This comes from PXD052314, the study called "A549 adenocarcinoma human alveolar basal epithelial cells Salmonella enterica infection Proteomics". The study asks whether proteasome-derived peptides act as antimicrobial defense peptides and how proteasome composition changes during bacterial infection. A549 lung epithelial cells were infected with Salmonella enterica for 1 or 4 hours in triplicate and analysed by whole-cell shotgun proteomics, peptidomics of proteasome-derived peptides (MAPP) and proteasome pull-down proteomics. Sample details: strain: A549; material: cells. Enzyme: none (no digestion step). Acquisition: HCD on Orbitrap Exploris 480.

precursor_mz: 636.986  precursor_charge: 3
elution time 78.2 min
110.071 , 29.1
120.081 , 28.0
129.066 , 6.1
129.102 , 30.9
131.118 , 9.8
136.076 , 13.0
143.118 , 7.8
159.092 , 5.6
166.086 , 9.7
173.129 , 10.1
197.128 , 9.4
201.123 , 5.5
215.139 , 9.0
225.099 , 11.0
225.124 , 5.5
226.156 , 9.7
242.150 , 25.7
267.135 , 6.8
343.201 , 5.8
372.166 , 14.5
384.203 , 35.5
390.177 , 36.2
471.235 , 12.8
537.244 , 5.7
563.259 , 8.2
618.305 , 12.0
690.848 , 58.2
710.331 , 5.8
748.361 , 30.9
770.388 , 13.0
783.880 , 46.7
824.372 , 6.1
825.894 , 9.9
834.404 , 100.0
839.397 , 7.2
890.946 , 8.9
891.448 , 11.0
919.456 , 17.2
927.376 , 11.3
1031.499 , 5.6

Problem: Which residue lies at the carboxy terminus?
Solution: That is glutamate (E).

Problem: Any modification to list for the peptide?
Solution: No, none to report.

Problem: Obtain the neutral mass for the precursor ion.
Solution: By the relation M = (m/z − 1.00728) × 3, M is 1907.936 Da.

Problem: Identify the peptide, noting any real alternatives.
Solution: AGLTADARLLCNFMRQE - secure, 99%

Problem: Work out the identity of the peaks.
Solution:
| m/z | ion |
|---|---|
| 563.259 | y4 |
| 710.331 | y5 |
| 824.372 | y6 |
| 927.376 | y7 |
| 690.848 | y11++ |
| 748.361 | y12++ |
| 783.880 | y13++ |
| 834.404 | y14++ |
| 890.946 | y15++ |
| 919.456 | y16++ |
| 129.066 | b2 |
| 242.150 | b3 |
| 343.201 | b4 |
| 825.894 | y14-NH3++ |
| 197.128 | internal LT-H2O |
| 215.139 | internal LT |
| 120.081 | immonium F |
| 891.448 | y15++ isotope |

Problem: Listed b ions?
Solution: b2, b3 and b4.